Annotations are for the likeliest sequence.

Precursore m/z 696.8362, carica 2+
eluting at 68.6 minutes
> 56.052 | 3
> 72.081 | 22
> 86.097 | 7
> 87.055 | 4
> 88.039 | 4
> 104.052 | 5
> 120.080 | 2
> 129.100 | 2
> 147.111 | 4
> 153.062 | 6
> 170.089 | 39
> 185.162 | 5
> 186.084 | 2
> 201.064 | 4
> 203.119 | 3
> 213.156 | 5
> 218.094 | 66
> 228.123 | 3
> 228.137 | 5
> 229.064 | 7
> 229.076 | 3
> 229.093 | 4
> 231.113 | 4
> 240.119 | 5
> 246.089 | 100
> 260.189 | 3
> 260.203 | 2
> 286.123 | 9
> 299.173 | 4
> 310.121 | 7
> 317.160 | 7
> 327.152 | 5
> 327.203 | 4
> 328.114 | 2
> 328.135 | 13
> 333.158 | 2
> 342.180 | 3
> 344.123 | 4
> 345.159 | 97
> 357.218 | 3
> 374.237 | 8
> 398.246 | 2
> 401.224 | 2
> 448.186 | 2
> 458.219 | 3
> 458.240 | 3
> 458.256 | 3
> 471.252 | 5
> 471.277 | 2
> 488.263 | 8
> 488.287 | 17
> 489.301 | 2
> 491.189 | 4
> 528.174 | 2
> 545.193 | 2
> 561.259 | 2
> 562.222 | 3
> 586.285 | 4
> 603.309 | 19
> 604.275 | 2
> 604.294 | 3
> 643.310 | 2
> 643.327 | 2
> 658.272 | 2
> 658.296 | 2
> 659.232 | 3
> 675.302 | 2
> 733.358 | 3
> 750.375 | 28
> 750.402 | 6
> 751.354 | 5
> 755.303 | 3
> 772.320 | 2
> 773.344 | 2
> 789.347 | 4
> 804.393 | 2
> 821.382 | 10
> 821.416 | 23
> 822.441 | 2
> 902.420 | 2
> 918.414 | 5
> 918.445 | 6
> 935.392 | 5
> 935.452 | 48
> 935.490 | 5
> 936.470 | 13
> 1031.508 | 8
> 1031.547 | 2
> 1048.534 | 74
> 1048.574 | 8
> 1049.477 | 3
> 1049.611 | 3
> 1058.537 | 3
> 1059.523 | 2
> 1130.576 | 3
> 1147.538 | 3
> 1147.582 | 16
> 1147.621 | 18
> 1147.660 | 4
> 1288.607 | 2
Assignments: y1+ +K (147.111) | y2+ +L (260.203) | y3+ +N (374.237) | y4+ +N (488.287) | y5+ +D (603.309) | y6+ +F (750.375) | y7+ +A (821.416) | y8+ +N (935.452) | y9+ +L (1048.534) | y10+ +V (1147.621) | b2+ +NM (246.089) | b3+ +V (345.159) | b4+ +L (458.240) | b6+ +NA (643.327) | y1-H2O+ (129.100) | y3-NH3+ (357.218) | y4-NH3+ (471.252) | y5-NH3+ (586.285) | y6-NH3+ (733.358) | y7-NH3+ (804.393) | y8-NH3+ (918.445) | y9-NH3+ (1031.508) | y10-NH3+ (1130.576) | b2-NH3+ (229.064) | b3-H2O+ (327.152) | b3-NH3+ (328.135) | b7-NH3+ (773.344) | a1+ (87.055) | a2+ (218.094) | a3+ (317.160) | internal VL-CO (185.162) | internal NA (186.084) | internal MV-CO (203.119) | internal VL (213.156) | internal LN (228.137) | internal NN (229.093) | internal MV (231.113) | internal LNA (299.173) | internal VLN (327.203) | internal NAF (333.158) | internal NNL (342.180) | internal DNN (344.123) | internal NAFD (448.186) | internal FDNN (491.189) | immonium V (72.081) | immonium L/I (86.097) | immonium D (88.039) | immonium M (104.052) | immonium F (120.080) | y8+ M+1 (936.470)
Candidate: NMVLNAFDNNLK (very high, 99%)
Elemental formula: C60H97N17O19S; Share of listed intensity explained: 75%; Cleavages seen: 10 of 11; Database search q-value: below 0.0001; Taxon: Limosilactobacillus reuteri; Measured neutral mass: 1391.658 Da

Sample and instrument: For digestion, trypsin was used. Instrument | TripleTOF 5600.